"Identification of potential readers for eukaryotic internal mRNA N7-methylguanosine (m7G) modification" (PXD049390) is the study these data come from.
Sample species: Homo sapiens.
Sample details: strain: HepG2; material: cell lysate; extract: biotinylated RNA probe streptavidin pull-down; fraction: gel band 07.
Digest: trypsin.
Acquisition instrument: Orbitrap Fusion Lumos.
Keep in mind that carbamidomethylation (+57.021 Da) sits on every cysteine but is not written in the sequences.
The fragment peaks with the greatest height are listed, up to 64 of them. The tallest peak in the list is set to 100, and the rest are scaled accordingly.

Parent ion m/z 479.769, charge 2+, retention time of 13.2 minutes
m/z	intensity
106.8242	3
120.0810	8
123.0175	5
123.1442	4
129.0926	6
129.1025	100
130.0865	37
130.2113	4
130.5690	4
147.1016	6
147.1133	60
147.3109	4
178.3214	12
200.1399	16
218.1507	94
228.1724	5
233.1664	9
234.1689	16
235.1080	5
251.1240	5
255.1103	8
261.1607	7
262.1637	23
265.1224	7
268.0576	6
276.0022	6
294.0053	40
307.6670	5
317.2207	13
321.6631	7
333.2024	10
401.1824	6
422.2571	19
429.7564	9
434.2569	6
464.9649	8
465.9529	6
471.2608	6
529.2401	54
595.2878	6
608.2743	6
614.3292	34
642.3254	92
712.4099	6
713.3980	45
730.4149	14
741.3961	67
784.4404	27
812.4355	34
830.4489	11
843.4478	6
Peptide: DREQLVAK
Confidence in the match: 99%
Elemental formula: C40H71N13O14
Matched intensity: 73%
From protein: Dehydrogenase/reductase SDR family member 2, mitochondrial (DHRS2, Q13268)
Residues: 99-106
Protein's organism: Homo sapiens
Measured neutral mass: 957.523 Da
Cleavage: one end was not made by the enzyme
Stretches of unproven order: R2-E3
Fragment ions: y1-H2O at 129.1025; y1-NH3 at 130.0865; y1 at 147.1133; y2-H2O at 200.1399; y2 at 218.1507; b2-NH3 at 255.1103; b4^2 at 265.1224; y3 at 317.2207; b5^2 at 321.6631; b3 at 401.1824; y7^2 at 422.2571; precursor-NH3^2 at 471.2608; b4 at 529.2401; a5 at 614.3292; b5 at 642.3254; a6 at 713.3980; b6 at 741.3961; a7 at 784.4404; b7 at 812.4355